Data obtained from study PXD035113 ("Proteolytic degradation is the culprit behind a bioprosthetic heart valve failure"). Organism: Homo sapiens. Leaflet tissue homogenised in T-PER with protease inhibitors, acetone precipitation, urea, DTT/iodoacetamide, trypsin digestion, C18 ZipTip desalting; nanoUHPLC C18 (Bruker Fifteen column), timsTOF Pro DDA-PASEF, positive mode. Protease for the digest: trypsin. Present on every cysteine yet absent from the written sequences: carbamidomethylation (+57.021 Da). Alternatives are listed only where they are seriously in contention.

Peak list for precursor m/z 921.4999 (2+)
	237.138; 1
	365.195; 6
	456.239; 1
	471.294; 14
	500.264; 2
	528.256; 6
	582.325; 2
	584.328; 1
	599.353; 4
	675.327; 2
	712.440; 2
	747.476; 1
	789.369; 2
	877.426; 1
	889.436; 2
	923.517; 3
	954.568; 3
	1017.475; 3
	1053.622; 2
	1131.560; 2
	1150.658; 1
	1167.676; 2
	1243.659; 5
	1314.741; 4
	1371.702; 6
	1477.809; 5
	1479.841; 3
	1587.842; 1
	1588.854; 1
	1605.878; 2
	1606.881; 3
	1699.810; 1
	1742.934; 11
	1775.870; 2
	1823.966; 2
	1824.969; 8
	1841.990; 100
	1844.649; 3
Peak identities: 237.138: b2 | 365.195: b3 | 471.294: y5 | 500.264: a4 | 528.256: b4 | 582.325: y6-NH3 | 599.353: y6 | 675.327: b5 | 712.440: y7 | 789.369: b6 | 954.568: y9 | 1017.475: b8 | 1053.622: y10 | 1150.658: y11-NH3 | 1167.676: y11 | 1243.659: b10 | 1314.741: y12 | 1371.702: b11 | 1477.809: y13 | 1587.842: y14-H2O | 1588.854: y14-NH3 | 1605.878: y14 | 1606.881: y14 M+1 | 1742.934: y15 | 1841.990: prec
Likeliest peptide: VHQYFNVELIQPGAVK
ID confidence: near certain
Modified residues: none
Intensity explained: 86%
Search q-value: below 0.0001
Source protein: Complement C3 (C3, P01024)
Measured neutral mass: 1840.985 Da